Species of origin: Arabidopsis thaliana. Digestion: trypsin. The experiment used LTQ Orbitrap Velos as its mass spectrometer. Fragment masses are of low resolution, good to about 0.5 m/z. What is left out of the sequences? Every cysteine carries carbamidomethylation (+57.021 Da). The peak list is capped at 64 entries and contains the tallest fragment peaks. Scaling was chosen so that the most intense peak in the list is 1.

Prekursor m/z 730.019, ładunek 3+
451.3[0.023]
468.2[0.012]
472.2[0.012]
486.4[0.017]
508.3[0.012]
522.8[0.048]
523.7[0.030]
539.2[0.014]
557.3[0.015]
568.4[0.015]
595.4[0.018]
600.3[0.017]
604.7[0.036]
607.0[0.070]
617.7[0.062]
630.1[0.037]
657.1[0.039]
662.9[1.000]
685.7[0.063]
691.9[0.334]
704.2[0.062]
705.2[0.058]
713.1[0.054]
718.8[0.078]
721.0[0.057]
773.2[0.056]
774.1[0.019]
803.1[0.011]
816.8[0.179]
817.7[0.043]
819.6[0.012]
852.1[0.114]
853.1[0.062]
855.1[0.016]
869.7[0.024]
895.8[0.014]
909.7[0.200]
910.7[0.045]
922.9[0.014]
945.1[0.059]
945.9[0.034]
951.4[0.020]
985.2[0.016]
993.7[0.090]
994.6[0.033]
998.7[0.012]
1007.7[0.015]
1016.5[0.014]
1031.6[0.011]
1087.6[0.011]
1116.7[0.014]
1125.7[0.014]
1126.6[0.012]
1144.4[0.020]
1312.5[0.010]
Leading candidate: DSPAN[Deamidated]ASHSLYPPRENYIR
Reliability: 0.90
Mods: deamidation on N5
Calculated mass: 2187.0345 Da
Explained intensity: 65%
Backbone bonds with an ion: 10 of 18
Precursor neutral mass: 2187.035 Da
Fragment ions:
451.3: y3
522.8: y8²⁺
604.7: y9²⁺
662.9: y17³⁺
691.9: y18³⁺
773.2: y12²⁺
816.8: y13²⁺
852.1: y14²⁺
869.7: b16²⁺
909.7: y15²⁺
945.1: y16²⁺
993.7: y17²⁺
1144.4: b11